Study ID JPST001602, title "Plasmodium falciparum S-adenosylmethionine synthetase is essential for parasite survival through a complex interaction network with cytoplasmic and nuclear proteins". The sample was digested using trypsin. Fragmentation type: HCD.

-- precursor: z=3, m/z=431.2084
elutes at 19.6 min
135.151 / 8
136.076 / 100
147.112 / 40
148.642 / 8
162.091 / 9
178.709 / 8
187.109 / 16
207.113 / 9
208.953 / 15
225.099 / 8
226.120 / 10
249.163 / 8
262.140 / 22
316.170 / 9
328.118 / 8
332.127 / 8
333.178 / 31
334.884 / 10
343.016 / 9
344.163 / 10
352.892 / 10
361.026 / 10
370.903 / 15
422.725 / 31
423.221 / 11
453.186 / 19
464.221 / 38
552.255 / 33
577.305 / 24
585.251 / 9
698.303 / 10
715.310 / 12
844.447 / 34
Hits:
1. NSHNVYIMADK | 0.99
Modified residues: none; Chemical formula: C55H86N16O18S; Measured neutral mass: 1290.603 Da; Cleavage: one end was not made by the enzyme; Order taken from the database: N1-N4
Ion assignments:
136.08 imm. Y
147.11 y1
225.10 int. SH
262.14 y2
316.17 int. IMA
333.18 y3
453.19 b4
464.22 y4
552.26 b5
577.31 y5
715.31 b6